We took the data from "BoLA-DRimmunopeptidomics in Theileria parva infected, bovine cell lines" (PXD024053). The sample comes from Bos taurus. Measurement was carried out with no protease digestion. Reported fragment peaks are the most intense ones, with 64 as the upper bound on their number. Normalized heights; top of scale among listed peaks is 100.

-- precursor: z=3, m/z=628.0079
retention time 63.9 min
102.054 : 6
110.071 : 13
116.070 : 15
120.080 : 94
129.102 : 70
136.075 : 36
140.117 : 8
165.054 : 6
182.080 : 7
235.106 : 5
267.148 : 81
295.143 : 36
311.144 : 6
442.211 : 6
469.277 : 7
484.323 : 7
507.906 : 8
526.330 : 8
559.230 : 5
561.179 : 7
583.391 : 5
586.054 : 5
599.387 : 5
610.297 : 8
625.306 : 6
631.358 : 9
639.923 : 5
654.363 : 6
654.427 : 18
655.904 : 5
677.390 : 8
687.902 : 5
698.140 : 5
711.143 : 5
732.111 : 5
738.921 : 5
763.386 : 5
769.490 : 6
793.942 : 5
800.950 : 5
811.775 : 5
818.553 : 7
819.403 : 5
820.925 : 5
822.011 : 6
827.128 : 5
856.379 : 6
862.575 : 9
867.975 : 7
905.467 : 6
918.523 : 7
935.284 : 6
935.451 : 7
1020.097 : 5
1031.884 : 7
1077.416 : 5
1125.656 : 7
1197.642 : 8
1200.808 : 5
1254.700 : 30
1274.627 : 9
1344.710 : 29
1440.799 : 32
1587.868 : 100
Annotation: y1+ +P at 116.070, y5+ at 599.387, y7+ +AV at 769.490, y10+ +QDI at 1125.656, y11+ +E at 1254.700, y12++ +V at 677.390, y13+ +S at 1440.799, y14+ +F at 1587.868, y15++ +F at 867.975, b2+ +FF at 295.143, b3+ +F at 442.211, b13++ at 763.386, b5-H2O+ at 610.297, a2+ at 267.148, FS internal at 235.106, KNLK internal at 484.323, E immonium at 102.054, F immonium at 120.080
Suggested sequence: FFFSVEQDIAVKNLKP (almost certain, 99%)
Modifications: none | Formula: C90H136N20O24 | Calculated monoisotopic mass: 1881.0036 Da | Bond coverage: 10 of 15 | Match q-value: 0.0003 | Observed mass: 1881.002 Da